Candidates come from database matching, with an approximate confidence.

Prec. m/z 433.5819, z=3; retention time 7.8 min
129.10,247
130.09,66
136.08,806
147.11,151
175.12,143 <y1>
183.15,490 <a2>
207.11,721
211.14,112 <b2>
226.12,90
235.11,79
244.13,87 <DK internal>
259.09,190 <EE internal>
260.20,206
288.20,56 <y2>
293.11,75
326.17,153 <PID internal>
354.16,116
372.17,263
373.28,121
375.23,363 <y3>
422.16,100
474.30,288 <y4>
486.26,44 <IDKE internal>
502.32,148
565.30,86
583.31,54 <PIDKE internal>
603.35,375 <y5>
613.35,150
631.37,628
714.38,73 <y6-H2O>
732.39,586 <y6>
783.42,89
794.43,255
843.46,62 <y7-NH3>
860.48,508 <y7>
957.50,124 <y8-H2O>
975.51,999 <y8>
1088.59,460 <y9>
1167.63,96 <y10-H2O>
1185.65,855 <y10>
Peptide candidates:
- LPIDKEEVSLR, probability 99%
Molecular formula: C57H99N15O19 | Share of listed intensity explained: 58% | Cleavages seen: 10 of 10 | Measured neutral mass: 1297.724 Da | Residues the ladder does not order: none

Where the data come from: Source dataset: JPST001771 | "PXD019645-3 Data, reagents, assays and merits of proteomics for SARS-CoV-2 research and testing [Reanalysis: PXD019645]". Sample conditions: material: cells. The sample was digested using trypsin. For these measurements the instrument was Orbitrap Fusion Lumos.